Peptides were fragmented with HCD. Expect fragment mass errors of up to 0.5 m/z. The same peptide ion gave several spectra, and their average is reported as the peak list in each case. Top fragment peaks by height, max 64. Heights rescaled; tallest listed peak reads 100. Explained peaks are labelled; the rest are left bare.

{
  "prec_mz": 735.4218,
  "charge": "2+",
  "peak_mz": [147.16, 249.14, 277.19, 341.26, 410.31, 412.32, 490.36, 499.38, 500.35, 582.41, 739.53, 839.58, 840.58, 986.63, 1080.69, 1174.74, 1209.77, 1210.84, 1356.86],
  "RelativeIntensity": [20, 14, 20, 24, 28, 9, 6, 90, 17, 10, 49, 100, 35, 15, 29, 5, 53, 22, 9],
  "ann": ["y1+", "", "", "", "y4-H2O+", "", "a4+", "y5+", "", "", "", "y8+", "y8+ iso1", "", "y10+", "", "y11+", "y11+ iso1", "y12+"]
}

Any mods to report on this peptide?
Nope.

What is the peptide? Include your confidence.
IFEQLNIIAPSPK 0.99